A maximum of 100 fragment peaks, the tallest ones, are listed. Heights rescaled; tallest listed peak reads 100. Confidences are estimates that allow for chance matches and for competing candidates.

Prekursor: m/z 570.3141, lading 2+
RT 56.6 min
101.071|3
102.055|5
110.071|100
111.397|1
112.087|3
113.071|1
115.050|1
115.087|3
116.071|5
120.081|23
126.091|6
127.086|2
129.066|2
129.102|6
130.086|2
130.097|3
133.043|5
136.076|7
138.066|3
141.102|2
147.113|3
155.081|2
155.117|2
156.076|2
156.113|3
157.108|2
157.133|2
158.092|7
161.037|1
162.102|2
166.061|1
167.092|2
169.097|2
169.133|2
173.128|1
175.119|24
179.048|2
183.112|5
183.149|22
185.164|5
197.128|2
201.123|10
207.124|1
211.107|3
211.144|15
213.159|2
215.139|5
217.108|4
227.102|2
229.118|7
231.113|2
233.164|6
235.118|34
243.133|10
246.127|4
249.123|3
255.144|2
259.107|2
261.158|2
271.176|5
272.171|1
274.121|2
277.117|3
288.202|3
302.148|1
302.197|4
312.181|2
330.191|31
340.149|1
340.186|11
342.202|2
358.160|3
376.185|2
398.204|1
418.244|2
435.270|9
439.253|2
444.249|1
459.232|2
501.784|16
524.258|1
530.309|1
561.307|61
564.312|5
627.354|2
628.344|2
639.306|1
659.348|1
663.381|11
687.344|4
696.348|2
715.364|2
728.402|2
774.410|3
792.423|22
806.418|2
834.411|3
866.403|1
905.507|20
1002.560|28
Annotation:
102.055	immonium E
110.071	immonium H
112.087	immonium R-17
120.081	immonium F
157.108	y1-18
158.092	y1-17
175.119	y1
183.149	int. PL-28
201.123	int. EV-28
207.124	a2
211.107	int. EV-18
211.144	int. PL
215.139	int. LE-28
217.108	b2-18
229.118	int. EV
233.164	int. FI-28
235.118	b2
243.133	int. LE
249.123	int. EF-28
259.107	int. EF-18
261.158	int. FI
271.176	y2-17
277.117	int. EF
288.202	y2
330.191	b3-18
340.149	int. EVE-18
340.186	int. PLE
342.202	int. LEV
358.160	int. EVE
376.185	int. VEF
418.244	y3-17
435.270	y3
439.253	int. PLEV
444.249	y7-18(2+)
459.232	b4-18
501.784	y8(2+)
561.307	p-18(2+)
564.312	y4
663.381	y5
687.344	b6-18
715.364	int. PLEVEF
774.410	y6-18
792.423	y6
834.411	b7-18
905.507	y7
1002.560	y8
Best match: HPLEVEFIR
ID confidence: 0.99
Modified residues: none
Theoretical neutral mass: 1138.6135 Da
Precursor mass error: +0.1 ppm
Bond coverage: 8 of 8
From protein: Hypoxanthine phosphoribosyltransferase (bma-hprt-1, A0A0H5S2S1)
Species: Brugia malayi
Observed mass: 1138.614 Da
Order taken from the database: none

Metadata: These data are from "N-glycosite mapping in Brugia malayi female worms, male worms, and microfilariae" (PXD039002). Species: Brugia malayi. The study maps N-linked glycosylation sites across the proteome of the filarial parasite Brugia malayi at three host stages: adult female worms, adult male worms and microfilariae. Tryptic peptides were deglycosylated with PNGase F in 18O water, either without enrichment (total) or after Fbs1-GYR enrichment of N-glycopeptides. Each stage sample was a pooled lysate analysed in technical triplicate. The sample: material: microfilariae; time: microfilariae; treatment: PNGase F deglycosylation in 18O water; extract: total tryptic peptides (no enrichment). Digestion enzyme: trypsin. Fragmentation was carried out by HCD, with Q Exactive as the instrument.